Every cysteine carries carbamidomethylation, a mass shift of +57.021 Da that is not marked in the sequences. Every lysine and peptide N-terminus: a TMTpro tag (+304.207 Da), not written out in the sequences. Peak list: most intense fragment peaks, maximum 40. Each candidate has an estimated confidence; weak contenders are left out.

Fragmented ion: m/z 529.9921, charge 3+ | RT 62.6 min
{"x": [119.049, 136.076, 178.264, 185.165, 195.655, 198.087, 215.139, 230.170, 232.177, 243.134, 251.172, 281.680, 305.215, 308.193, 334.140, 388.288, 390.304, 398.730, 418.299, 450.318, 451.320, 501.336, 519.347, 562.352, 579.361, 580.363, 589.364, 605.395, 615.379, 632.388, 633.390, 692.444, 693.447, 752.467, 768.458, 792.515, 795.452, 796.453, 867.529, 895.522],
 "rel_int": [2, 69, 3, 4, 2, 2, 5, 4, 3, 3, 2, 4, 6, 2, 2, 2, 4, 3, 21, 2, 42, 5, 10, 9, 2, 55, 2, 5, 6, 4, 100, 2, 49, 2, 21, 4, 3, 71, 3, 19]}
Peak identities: 451.320 (y1 +K), 580.363 (y2 +E), 693.447 (y3 +I), 792.515 (y4 +V), 418.299 (b1 +I), 519.347 (b2 +T), 633.390 (b3 +N), 796.453 (b4 +Y), 895.522 (b5 +V), 562.352 (y2-H2O), 281.680 (y2-H2O(2+)), 501.336 (b2-H2O), 615.379 (b3-H2O), 390.304 (a1), 605.395 (a3), 768.458 (a4), 867.529 (a5), 215.139 (IE-CO internal), 243.134 (IE internal), 136.076 (immonium Y), 305.215 (whole tag)
Candidates, best first:
1) ITNYVIEK [50%]
2) ITNYVLEK [50%]
I/L variants: identical fragment masses.

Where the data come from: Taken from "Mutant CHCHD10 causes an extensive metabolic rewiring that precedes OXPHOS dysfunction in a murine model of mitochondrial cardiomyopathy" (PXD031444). Source species: Mus musculus. Sample conditions: material: heart. Cleavage enzyme: trypsin. Note that the data were acquired on Orbitrap Fusion Lumos with HCD fragmentation.